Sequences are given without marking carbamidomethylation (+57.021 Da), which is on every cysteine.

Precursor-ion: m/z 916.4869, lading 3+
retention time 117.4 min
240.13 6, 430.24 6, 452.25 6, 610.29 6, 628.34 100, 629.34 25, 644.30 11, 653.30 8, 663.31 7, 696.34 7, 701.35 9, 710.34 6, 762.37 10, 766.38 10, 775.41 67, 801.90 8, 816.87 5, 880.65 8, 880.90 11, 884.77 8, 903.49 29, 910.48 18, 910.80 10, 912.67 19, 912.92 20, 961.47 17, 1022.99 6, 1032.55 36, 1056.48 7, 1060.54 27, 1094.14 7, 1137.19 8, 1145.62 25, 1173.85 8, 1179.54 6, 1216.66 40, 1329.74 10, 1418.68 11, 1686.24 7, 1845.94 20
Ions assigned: {"430.24": "y4", "628.34": "y6", "775.41": "y7", "903.49": "y8", "452.25": "y8(2+)", "1032.55": "y9", "1145.62": "y10", "1216.66": "y11", "1329.74": "y12", "663.31": "b5", "762.37": "b6", "961.47": "b8", "653.30": "b11(2+)", "1418.68": "b12", "766.38": "b13(2+)", "801.90": "b14(2+)", "1060.54": "b18(2+)", "644.30": "b11-H2O(2+)", "701.35": "b12-NH3(2+)", "910.48": "prec-H2O(3+)", "910.80": "prec-NH3(3+)"}
Match: YERDVVAQQESILALEKFPTPASR
Probability correct: 0.99
Modifications: none | Elemental formula: C122H195N33O39 | Theoretical neutral mass: 2746.4290 Da | Mass error: +3.6 ppm | Intensity explained: 71% | Protein match: Transcription initiation factor TFIID subunit 2 (TAF2, Q6P1X5) | Protein's organism: Homo sapiens | Neutral mass: 2746.439 Da

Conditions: This sample is of Homo sapiens origin. Sample conditions: strain: HEK293T; material: cells. Enzyme used for proteolysis: trypsin. MS2 fragmentation method: HCD.